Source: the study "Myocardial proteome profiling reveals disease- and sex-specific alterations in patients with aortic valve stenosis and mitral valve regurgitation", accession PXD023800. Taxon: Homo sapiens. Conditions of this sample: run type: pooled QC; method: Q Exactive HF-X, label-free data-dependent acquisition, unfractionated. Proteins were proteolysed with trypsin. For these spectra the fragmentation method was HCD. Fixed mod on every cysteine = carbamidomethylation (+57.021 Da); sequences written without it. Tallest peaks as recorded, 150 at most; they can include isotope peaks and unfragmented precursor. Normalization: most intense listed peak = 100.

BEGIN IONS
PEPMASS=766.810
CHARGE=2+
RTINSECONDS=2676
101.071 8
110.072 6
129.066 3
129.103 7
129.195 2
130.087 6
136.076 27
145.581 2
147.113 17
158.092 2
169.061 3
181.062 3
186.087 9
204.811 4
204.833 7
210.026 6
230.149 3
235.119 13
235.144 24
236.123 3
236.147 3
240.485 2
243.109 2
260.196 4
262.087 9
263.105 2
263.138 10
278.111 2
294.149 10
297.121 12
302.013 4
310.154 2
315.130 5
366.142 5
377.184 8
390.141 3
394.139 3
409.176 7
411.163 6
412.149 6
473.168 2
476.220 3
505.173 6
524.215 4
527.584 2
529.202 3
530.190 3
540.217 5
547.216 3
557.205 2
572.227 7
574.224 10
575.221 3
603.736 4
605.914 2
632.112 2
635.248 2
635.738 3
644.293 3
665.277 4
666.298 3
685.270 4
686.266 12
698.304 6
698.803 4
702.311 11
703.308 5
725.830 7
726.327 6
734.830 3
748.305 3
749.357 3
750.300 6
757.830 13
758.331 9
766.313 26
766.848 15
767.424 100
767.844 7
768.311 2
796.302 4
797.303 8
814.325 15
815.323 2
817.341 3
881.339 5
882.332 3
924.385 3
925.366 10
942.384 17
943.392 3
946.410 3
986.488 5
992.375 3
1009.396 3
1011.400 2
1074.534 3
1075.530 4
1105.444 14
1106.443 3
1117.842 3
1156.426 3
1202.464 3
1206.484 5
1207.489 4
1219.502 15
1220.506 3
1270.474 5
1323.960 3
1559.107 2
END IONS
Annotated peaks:
* 147.113 = y1
* 294.149 = y2
* 409.176 = y3
* 540.217 = y4
* 881.339 = y7
* 1009.396 = y8
* 1156.426 = y9
* 1270.474 = y10
* 635.738 = y10++
* 685.270 = y11++
* 263.138 = b2
* 377.184 = b3
* 524.215 = b4
* 129.103 = y1-H2O
* 130.087 = y1-NH3
* 230.149 = y2-CH4SO
* 476.220 = y4-CH4SO
* 702.311 = y6-CH4SO
* 748.305 = y6-H2O
* 817.341 = y7-CH4SO
* 992.375 = y8-NH3
* 1206.484 = y10-CH4SO
* 635.248 = b5-NH3
* 703.308 = b6-CH4SO
* 235.144 = a2
* 390.141 = int. NM(ox)Q
* 473.168 = int. DPEM
* 505.173 = int. NM(ox)QD
* 101.071 = immonium Q
* 136.076 = immonium Y
* 236.147 = a2 13C
* 1207.489 = y10-CH4SO 13C
First choice: YVNM(ox)QDPEMDM(ox)K - secure
Mods: oxidation on M4 and oxidation on M11
Molecular formula: C62H97N15O24S3
Theoretical neutral mass: 1531.5993 Da
Explained intensity: 29%
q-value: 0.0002
Organism: Homo sapiens
Measured neutral mass: 1531.605 Da